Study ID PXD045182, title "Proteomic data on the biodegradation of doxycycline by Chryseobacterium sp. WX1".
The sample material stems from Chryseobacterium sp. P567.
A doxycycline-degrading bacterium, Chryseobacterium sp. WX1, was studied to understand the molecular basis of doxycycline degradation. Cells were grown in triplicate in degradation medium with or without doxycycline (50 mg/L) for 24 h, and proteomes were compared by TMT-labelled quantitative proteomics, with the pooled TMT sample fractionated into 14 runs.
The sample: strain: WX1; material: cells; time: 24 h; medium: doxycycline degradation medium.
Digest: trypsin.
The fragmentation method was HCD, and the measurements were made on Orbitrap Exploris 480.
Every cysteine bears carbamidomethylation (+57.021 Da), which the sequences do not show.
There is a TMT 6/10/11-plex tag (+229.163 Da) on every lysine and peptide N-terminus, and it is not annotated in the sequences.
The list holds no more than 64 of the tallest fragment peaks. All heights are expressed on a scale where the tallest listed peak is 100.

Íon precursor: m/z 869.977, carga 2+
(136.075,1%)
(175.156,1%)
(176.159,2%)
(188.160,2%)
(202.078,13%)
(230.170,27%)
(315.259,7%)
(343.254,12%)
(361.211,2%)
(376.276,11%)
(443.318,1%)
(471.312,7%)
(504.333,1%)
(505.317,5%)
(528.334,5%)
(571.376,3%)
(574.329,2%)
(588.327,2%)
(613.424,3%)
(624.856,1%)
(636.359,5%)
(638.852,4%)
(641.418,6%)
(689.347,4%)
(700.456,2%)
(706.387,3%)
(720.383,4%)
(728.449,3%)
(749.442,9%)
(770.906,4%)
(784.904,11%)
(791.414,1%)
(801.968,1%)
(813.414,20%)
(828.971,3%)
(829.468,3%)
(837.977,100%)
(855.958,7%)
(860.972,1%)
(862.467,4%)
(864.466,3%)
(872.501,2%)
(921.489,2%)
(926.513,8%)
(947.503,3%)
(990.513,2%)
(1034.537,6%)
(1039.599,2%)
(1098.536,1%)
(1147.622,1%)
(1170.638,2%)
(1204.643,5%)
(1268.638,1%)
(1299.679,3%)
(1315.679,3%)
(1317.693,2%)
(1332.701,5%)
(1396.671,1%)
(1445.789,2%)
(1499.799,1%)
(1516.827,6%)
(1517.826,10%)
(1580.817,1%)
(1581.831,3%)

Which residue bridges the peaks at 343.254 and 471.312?
The residue matching the gap of 128.058 is glutamine (Q), residue mass 128.059.

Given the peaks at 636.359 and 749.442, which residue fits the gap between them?
Gap of 113.083 observed, consistent with residue mass 113.084 for leucine or isoleucine (L/I).

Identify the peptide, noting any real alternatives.
IQGLSM[Oxidation]DIMEK
Conf.: high

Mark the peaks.
tag ion 230.170; a1 315.259; b1 343.254; y1 376.276; a2 443.318; b2 471.312; y2 505.317; b3 528.334; a4 613.424; y3 636.359; b4 641.418; a5 700.456; b5 728.449; y4 749.442; precursor-CH4SO^2+ 837.977; precursor-H2O^2+ 860.972; y5 864.466; b7-CH4SO 926.513; y6-CH4SO 947.503; b7 990.513; y7-CH4SO 1034.537; b8-CH4SO 1039.599; y7 1098.536; y8-CH4SO 1147.622; b9-CH4SO 1170.638; y9-CH4SO 1204.643; y9 1268.638; b10-CH4SO 1299.679; y10-CH4SO 1332.701